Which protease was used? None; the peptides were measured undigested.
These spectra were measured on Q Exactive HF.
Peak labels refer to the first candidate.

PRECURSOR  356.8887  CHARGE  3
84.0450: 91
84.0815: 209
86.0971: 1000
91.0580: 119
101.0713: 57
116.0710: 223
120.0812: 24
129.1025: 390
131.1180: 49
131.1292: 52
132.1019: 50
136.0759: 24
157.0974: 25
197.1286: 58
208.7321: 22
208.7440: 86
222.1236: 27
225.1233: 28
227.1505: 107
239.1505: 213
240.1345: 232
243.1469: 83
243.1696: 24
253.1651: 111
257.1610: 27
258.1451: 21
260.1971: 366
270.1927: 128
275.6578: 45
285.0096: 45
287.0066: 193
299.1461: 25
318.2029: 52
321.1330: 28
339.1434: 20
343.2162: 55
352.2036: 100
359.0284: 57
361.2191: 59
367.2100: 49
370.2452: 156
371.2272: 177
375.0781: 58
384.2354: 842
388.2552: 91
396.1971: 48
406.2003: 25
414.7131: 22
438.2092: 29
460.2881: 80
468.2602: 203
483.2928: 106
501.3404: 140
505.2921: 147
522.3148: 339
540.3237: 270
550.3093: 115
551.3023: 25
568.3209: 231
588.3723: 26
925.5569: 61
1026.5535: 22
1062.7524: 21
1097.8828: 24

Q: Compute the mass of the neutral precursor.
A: (m/z − 1.00728) × 3 = 1067.644 Da.

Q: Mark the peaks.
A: 84.0450 -> immonium Q-NH3; 84.0815 -> immonium K-NH3; 86.0971 -> immonium L/I; 101.0713 -> immonium Q; 132.1019 -> y1; 243.1696 -> y2-NH3; 253.1651 -> b2-NH3; 257.1610 -> internal-QK; 260.1971 -> y2; 270.1927 -> b2; 275.6578 -> b5-H2O++; 343.2162 -> y6++; 367.2100 -> b3-NH3; 370.2452 -> y3-H2O; 371.2272 -> y3-NH3; 384.2354 -> b3; 388.2552 -> y3; 501.3404 -> y4; 540.3237 -> a5; 550.3093 -> b5-H2O; 568.3209 -> b5; 588.3723 -> y5

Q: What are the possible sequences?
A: LRNPSIQKL 99%

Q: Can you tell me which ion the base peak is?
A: m/z 86.0971 is labelled immonium L/I, which refers to the immonium ion of leucine or isoleucine.

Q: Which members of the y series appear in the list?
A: y1, y2, y3, y4, y5 and y6.